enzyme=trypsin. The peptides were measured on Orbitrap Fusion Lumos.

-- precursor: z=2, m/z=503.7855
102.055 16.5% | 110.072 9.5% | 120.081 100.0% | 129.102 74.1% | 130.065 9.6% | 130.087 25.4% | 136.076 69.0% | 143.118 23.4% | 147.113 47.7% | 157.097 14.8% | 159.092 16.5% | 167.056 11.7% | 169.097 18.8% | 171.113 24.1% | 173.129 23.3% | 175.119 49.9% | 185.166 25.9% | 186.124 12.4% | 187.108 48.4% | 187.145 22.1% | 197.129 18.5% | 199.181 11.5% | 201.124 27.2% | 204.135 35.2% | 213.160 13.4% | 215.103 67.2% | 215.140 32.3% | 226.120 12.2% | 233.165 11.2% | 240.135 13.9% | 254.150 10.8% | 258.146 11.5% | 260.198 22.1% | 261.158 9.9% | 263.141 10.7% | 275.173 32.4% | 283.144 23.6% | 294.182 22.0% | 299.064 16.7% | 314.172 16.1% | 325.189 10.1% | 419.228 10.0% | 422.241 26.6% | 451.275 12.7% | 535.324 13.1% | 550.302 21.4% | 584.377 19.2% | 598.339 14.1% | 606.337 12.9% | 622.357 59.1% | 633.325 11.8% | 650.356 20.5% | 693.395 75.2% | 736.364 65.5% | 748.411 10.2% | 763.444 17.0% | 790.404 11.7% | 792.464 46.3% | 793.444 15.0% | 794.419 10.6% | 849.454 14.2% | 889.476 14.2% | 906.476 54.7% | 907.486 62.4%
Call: VDVASLFAGK 0.99
Theoretical neutral mass: 1005.5495 Da
Intensity explained: 53%
Bonds covered: 9 of 9
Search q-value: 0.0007
Measured neutral mass: 1005.556 Da
Order taken from the database: none
Fragment ions:
120.081 → immonium F
129.102 → y1-H2O+
130.087 → y1-NH3+
143.118 → internal VA-CO
147.113 → y1+
171.113 → internal VA
173.129 → internal SL-CO
186.124 → y2-H2O+
187.108 → a2+
201.124 → internal SL
204.135 → y2+
215.103 → b2+
233.165 → internal LF-CO
258.146 → y3-NH3+
261.158 → internal LF
275.173 → y3+
314.172 → b3+
419.228 → internal ASLF
422.241 → y4+
535.324 → y5+
622.357 → y6+
693.395 → y7+
792.464 → y8+
889.476 → y9-H2O+
907.486 → y9+